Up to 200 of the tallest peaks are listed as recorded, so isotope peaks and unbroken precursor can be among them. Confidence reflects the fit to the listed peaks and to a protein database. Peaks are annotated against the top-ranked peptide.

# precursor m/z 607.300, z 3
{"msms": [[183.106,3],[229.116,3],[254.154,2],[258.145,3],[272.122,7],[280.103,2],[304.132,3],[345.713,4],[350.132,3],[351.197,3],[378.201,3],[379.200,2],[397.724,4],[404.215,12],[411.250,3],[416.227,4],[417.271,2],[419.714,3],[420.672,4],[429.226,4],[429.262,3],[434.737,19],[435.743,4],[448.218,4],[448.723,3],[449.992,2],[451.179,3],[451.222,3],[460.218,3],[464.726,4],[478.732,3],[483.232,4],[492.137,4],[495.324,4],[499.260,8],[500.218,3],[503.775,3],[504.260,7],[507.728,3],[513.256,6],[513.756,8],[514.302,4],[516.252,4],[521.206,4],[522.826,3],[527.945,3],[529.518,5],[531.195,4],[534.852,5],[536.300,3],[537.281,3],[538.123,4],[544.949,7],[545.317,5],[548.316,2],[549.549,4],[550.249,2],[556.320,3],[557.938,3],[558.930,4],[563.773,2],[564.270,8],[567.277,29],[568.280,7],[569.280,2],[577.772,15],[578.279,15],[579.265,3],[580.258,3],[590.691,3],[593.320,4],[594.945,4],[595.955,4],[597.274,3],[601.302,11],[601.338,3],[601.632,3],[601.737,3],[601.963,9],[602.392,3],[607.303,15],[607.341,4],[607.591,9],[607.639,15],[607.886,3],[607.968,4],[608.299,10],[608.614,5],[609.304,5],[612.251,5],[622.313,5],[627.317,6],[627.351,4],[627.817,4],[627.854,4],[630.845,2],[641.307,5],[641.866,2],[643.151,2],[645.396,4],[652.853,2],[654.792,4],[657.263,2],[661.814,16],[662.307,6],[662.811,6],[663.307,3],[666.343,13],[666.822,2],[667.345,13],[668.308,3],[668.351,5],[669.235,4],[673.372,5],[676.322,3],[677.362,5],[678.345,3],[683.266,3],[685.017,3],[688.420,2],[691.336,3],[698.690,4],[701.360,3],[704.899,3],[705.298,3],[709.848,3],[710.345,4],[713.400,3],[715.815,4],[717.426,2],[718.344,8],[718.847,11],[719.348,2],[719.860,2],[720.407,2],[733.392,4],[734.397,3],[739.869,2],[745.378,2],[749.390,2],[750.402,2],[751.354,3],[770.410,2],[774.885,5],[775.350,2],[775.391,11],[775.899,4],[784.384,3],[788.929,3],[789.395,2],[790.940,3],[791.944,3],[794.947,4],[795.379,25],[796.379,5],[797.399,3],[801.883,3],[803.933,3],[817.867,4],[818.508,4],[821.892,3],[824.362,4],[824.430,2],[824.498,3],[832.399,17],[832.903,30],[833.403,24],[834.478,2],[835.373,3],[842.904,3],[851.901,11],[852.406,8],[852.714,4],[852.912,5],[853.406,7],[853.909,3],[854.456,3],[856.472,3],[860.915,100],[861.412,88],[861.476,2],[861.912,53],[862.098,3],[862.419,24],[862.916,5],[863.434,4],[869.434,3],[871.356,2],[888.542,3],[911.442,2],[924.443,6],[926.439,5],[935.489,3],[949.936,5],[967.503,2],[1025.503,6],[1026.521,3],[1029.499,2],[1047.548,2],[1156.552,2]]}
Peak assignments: int. DI at 229.116, b3 at 272.122, int. YGE at 350.132, y4 at 404.215, b9-18^2 at 504.260, b9^2 at 513.256, y5-17 at 550.249, y5 at 567.277, y5 iso1 at 568.280, y5 iso2 at 569.280, b10^2 at 577.772, b10^2 iso1 at 578.279, precursor-18^3 at 601.302, precursor-18^3 iso1 at 601.632, precursor^3 at 607.303, precursor^3 iso1 at 607.639, precursor^3 iso2 at 607.968, b11^2 at 627.317, b11^2 iso1 at 627.817, y11^2 at 661.814, y6 at 666.343, y12^2 at 718.344, y12^2 iso1 at 718.847, y12^2 iso2 at 719.348, b7 at 749.390, y13^2 at 774.885, y7 at 795.379, y7 iso1 at 796.379, b14^2 at 801.883, y14^2 at 832.399, y14^2 iso1 at 832.903, y14^2 iso2 at 833.403, y15-18^2 at 851.901, y15-18^2 iso1 at 852.406, y15-18^2 iso2 at 852.912, y15-18^2 iso3 at 853.406, y15^2 at 860.915, y15^2 iso1 at 861.412, y15^2 iso2 at 861.912, y15^2 iso3 at 862.419, y8 at 924.443, b9 at 1025.503
Shortlist:
1) VGDILHNFEEVYGEAK 0.99
Monoisotopic mass: 1818.8788 Da; Share of listed intensity explained: 52%; Backbone bonds with an ion: 12 of 15; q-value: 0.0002; Source protein: Adenylosuccinate synthetase (purA, A0A076J5F3); Measured neutral mass: 1818.878 Da; Residues whose order the peaks leave open: H6-N7, G13-E14, A15-K16

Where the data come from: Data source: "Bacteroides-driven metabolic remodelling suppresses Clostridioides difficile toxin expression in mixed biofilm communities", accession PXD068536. Derived from Phocaeicola dorei CL02T00C15. Sample details: strain: CL02T00C15; medium: SAB+ broth. Peptides were generated by digestion with trypsin. Recorded on timsTOF Pro.